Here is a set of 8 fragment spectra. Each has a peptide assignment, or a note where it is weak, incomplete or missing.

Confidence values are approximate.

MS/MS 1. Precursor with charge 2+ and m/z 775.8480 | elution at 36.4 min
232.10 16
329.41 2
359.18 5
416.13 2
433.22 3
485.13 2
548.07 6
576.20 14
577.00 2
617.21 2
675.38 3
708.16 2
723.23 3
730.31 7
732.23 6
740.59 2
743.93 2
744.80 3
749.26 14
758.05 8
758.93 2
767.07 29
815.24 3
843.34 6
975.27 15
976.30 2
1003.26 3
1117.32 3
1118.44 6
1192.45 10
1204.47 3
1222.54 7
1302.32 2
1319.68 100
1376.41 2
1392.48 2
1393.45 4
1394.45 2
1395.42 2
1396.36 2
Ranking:
  (tmt)-EGC(cam)PGLC(cam)NSN(deam)GR 98%
Precursor mass error: -0.1 ppm
Bonds covered: 7 of 11
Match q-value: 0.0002
Source protein: Teneurin-3 (Tenm3, Q9WTS6)
Peak identities:
232.10 16 y2
329.41 2 none
359.18 5 b1
416.13 2 none
433.22 3 none
485.13 2 none
548.07 6 none
576.20 14 b3
577.00 2 b3 isotope
617.21 2 none
675.38 3 none
708.16 2 y6
723.23 3 none
730.31 7 b5
732.23 6 none
740.59 2 none
743.93 2 none
744.80 3 none
749.26 14 none
758.05 8 none
758.93 2 none
767.07 29 parent-H2O++
815.24 3 none
843.34 6 b6
975.27 15 y9
976.30 2 y9 isotope
1003.26 3 b7
1117.32 3 none
1118.44 6 y10-NH3
1192.45 10 y11
1204.47 3 b9
1222.54 7 none
1302.32 2 none
1319.68 100 b10
1376.41 2 none
1392.48 2 none
1393.45 4 none
1394.45 2 none
1395.42 2 none
1396.36 2 none

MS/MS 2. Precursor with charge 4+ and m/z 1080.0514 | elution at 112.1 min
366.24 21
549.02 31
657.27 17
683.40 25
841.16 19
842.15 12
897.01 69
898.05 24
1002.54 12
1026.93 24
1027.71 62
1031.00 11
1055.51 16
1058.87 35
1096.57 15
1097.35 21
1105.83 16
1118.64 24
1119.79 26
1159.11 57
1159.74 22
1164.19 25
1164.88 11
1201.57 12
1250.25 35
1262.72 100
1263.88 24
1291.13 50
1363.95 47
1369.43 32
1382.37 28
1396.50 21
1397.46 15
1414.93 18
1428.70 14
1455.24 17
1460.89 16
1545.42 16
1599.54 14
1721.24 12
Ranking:
  (tmt)-NIPEPPPVC(cam)YPWLPSTPSATAQPVETC(cam)PPDSLPNK(tmt) picked at isotope +2 55%
Peak identities:
366.24 21 none
549.02 31 y8++
657.27 17 none
683.40 25 b4
841.16 19 none
842.15 12 none
897.01 69 b13++
898.05 24 none
1002.54 12 none
1026.93 24 none
1027.71 62 y17++
1031.00 11 none
1055.51 16 b8-H2O
1058.87 35 none
1096.57 15 y8
1097.35 21 none
1105.83 16 none
1118.64 24 none
1119.79 26 y19++
1159.11 57 none
1159.74 22 none
1164.19 25 none
1164.88 11 none
1201.57 12 none
1250.25 35 none
1262.72 100 none
1263.88 24 none
1291.13 50 none
1363.95 47 none
1369.43 32 none
1382.37 28 none
1396.50 21 b10
1397.46 15 b10 isotope
1414.93 18 none
1428.70 14 none
1455.24 17 none
1460.89 16 none
1545.42 16 none
1599.54 14 none
1721.24 12 none

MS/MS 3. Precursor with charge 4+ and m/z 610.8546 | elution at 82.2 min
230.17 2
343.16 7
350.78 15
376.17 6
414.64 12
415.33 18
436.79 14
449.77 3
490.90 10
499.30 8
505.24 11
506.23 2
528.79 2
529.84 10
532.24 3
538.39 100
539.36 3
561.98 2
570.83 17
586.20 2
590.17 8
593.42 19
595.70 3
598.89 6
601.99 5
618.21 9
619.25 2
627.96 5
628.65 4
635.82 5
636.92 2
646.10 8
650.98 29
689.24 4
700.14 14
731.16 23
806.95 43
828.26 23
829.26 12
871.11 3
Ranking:
  (tmt)-LK(tmt)EC(triox)C(cam)DK(tmt)PLLEK(tmt) 90%
Precursor mass error: +0.2 ppm
Bonds covered: 10 of 11
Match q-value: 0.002
Source protein: Albumin (ALB, P02769)
Peak identities:
230.17 2 none
343.16 7 b1
350.78 15 b2++
376.17 6 y1
414.64 12 y5++
415.33 18 b3++
436.79 14 none
449.77 3 none
490.90 10 b4++
499.30 8 none
505.24 11 y2
506.23 2 y2 isotope
528.79 2 none
529.84 10 none
532.24 3 none
538.39 100 b7+++
539.36 3 none
561.98 2 none
570.83 17 b5++ or b8+++
586.20 2 none
590.17 8 none
593.42 19 y6++
595.70 3 none
598.89 6 none
601.99 5 none
618.21 9 y3
619.25 2 y3 isotope
627.96 5 none
628.65 4 none
635.82 5 none
636.92 2 none
646.10 8 b10+++
650.98 29 y7++
689.24 4 none
700.14 14 b2 or y11+++
731.16 23 y4 or y8++
806.95 43 b7++
828.26 23 y5
829.26 12 none
871.11 3 none

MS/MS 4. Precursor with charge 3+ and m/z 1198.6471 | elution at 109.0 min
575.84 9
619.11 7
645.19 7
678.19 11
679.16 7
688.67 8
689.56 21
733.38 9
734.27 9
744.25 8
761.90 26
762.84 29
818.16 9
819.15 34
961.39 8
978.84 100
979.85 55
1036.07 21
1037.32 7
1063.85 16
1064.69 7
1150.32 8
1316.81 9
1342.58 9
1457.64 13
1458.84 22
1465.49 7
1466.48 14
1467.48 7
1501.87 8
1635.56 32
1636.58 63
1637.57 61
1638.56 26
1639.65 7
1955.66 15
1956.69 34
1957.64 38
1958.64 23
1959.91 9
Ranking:
  (tmt)-VAMNVYELSSAAGLPC(cam)EIDPALVVALSSQK(tmt) picked at isotope +3 85%
Bonds covered: 9 of 29
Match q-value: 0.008
Source protein: Nck-associated protein 1 (Nckap1, P28660)
Peak identities:
575.84 9 none
619.11 7 none
645.19 7 b4
678.19 11 y4
679.16 7 none
688.67 8 none
689.56 21 none
733.38 9 b12++
734.27 9 none
744.25 8 b5
761.90 26 b13++
762.84 29 none
818.16 9 b14++
819.15 34 none
961.39 8 y7
978.84 100 y16++
979.85 55 none
1036.07 21 b7
1037.32 7 none
1063.85 16 y18++
1064.69 7 none
1150.32 8 none
1316.81 9 none
1342.58 9 y24++
1457.64 13 b26++
1458.84 22 none
1465.49 7 b12
1466.48 14 none
1467.48 7 none
1501.87 8 none
1635.56 32 b14
1636.58 63 none
1637.57 61 none
1638.56 26 none
1639.65 7 none
1955.66 15 y16
1956.69 34 none
1957.64 38 none
1958.64 23 none
1959.91 9 none

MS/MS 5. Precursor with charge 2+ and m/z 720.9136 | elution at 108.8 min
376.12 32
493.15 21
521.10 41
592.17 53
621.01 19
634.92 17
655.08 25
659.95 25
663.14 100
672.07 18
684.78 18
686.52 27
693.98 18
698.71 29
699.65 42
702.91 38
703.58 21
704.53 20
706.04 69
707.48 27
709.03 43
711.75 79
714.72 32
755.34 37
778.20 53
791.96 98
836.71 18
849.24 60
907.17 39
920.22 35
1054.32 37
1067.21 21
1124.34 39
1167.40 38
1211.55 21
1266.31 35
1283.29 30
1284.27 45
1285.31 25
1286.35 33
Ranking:
  (tmt)-SGFAAPFFIVR 99%
Precursor mass error: -0.1 ppm
Bonds covered: 8 of 10
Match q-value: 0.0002
Source protein: Cytochrome c oxidase subunit 7C, mitochondrial (Cox7c, P17665)
Peak identities:
376.12 32 none
493.15 21 a3
521.10 41 b3
592.17 53 b4
621.01 19 none
634.92 17 none
655.08 25 none
659.95 25 none
663.14 100 b5
672.07 18 none
684.78 18 none
686.52 27 none
693.98 18 none
698.71 29 none
699.65 42 none
702.91 38 none
703.58 21 none
704.53 20 none
706.04 69 none
707.48 27 none
709.03 43 none
711.75 79 parent-H2O++
714.72 32 none
755.34 37 none
778.20 53 y6
791.96 98 none
836.71 18 none
849.24 60 y7
907.17 39 b7
920.22 35 y8
1054.32 37 b8
1067.21 21 y9
1124.34 39 y10
1167.40 38 b9
1211.55 21 none
1266.31 35 none
1283.29 30 none
1284.27 45 none
1285.31 25 none
1286.35 33 none

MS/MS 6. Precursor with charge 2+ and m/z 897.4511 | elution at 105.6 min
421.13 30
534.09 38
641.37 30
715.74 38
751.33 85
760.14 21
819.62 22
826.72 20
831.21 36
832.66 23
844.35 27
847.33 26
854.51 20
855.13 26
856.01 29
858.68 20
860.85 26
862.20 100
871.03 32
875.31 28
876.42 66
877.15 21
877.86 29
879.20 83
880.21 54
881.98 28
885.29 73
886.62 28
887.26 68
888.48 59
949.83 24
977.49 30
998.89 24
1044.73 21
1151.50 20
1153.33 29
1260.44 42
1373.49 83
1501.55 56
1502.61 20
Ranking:
  (tmt)-QALVEFEDVLGAC(cam)N 70%
Peak identities:
421.13 30 y4
534.09 38 y5
641.37 30 b4
715.74 38 none
751.33 85 none
760.14 21 none
819.62 22 none
826.72 20 none
831.21 36 none
832.66 23 none
844.35 27 none
847.33 26 none
854.51 20 none
855.13 26 none
856.01 29 none
858.68 20 none
860.85 26 none
862.20 100 none
871.03 32 none
875.31 28 none
876.42 66 none
877.15 21 y8
877.86 29 none
879.20 83 none
880.21 54 none
881.98 28 none
885.29 73 none
886.62 28 none
887.26 68 none
888.48 59 none
949.83 24 none
977.49 30 none
998.89 24 none
1044.73 21 none
1151.50 20 none
1153.33 29 y10
1260.44 42 b9
1373.49 83 b10
1501.55 56 b12
1502.61 20 b12 isotope

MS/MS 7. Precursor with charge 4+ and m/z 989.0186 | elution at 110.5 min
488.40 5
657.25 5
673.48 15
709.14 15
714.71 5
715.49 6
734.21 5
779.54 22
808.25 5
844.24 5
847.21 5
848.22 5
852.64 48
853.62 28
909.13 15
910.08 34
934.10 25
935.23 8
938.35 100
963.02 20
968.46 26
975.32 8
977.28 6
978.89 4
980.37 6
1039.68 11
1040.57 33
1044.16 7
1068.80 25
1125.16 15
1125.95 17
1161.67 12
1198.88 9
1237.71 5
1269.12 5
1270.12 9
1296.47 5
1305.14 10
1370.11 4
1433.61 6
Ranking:
  (tmt)-FQSAAIGALQEASEAYLVGLFEDTNLC(cam)AIH(cam)AK(tmt) 35%
Peak identities:
488.40 5 none
657.25 5 none
673.48 15 b11++
709.14 15 b12++
714.71 5 none
715.49 6 none
734.21 5 b5
779.54 22 y11++
808.25 5 none
844.24 5 none
847.21 5 none
848.22 5 none
852.64 48 b15++
853.62 28 none
909.13 15 none
910.08 34 none
934.10 25 b16++
935.23 8 none
938.35 100 y14++
963.02 20 none
968.46 26 y6-NH3
975.32 8 b8
977.28 6 none
978.89 4 none
980.37 6 none
1039.68 11 none
1040.57 33 none
1044.16 7 y16++
1068.80 25 b19++
1125.16 15 b20++
1125.95 17 y17++
1161.67 12 none
1198.88 9 b21++
1237.71 5 none
1269.12 5 y20++
1270.12 9 none
1296.47 5 none
1305.14 10 y21++
1370.11 4 none
1433.61 6 y23++

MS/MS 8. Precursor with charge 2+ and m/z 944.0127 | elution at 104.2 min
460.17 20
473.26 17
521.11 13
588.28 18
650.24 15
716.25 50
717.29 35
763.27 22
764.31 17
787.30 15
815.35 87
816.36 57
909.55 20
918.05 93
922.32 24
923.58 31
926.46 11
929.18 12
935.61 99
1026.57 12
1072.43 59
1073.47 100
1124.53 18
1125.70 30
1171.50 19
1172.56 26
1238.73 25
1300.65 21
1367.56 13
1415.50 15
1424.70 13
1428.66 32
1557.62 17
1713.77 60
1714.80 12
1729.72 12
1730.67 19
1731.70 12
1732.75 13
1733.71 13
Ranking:
  (tmt)-TEQQVPLVLWSSDR 85%
Precursor mass error: +0.4 ppm
Bonds covered: 6 of 13
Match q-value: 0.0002
Source protein: V-type proton ATPase subunit S1 (Atp6ap1, Q9R1Q9)
Peak identities:
460.17 20 b2
473.26 17 none
521.11 13 none
588.28 18 b3
650.24 15 y5
716.25 50 b4
717.29 35 none
763.27 22 y6
764.31 17 none
787.30 15 a5
815.35 87 b5
816.36 57 b5 isotope
909.55 20 none
918.05 93 none
922.32 24 none
923.58 31 none
926.46 11 none
929.18 12 none
935.61 99 none
1026.57 12 none
1072.43 59 y9
1073.47 100 none
1124.53 18 b8
1125.70 30 none
1171.50 19 y10
1172.56 26 none
1238.73 25 none
1300.65 21 none
1367.56 13 none
1415.50 15 none
1424.70 13 none
1428.66 32 none
1557.62 17 none
1713.77 60 none
1714.80 12 none
1729.72 12 none
1730.67 19 none
1731.70 12 none
1732.75 13 none
1733.71 13 none

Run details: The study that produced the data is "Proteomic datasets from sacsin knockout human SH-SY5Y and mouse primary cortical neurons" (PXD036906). The specimen is from Mus musculus. For digestion, trypsin was used. Fragmentation | CID. Expect fragment mass errors of up to 0.5 m/z.